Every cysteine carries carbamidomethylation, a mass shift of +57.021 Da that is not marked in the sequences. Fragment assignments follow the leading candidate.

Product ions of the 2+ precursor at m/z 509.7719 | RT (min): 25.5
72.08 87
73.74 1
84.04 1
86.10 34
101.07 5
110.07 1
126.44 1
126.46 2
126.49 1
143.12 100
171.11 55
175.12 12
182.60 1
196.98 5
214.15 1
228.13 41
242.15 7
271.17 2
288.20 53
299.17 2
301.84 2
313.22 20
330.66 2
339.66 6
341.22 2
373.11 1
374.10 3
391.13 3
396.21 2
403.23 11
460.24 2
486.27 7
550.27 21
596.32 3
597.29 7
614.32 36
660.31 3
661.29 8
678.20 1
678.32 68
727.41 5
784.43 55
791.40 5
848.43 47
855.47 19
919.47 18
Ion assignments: y1 175.12 | y2 288.20 | y3 403.23 | y4 550.27 | y5 678.32 | y5++ 339.66 | y6 791.40 | y6++ 396.21 | y7 848.43 | y8 919.47 | y8++ 460.24 | b2 171.11 | b3 228.13 | b4 341.22 | y2-NH3 271.17 | y4-CH4SO 486.27 | y5-CH4SO 614.32 | y5-H2O 660.31 | y5-NH3 661.29 | y5-H2O++ 330.66 | y6-CH4SO 727.41 | y7-CH4SO 784.43 | y8-CH4SO 855.47 | a2 143.12 | a4 313.22 | internal IQ-CO 214.15 | internal IQ 242.15 | internal GIQ 299.17 | internal QM[+15.9949]D 391.13 | immonium V 72.08 | immonium Q-NH3 84.04 | immonium L/I 86.10 | immonium Q 101.07
Peptide call: VAGIQM[+15.9949]DLR, very high, 99%
PTMs: oxidation on M6 | Elemental formula: C42H75N13O14S | Calculated monoisotopic mass: 1017.5277 Da | Precursor mass error: +1.5 ppm | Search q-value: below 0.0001 | Measured neutral mass: 1017.529 Da

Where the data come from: This sample is of Sordaria macrospora origin. Conditions of this sample: strain: R19027 (wild type); genotype: wild type; genome: PRJNA391581; material: mycelium; time: 7 days; medium: BMM liquid medium; method: trypsin digestion, pH 8. Protease used: trypsin.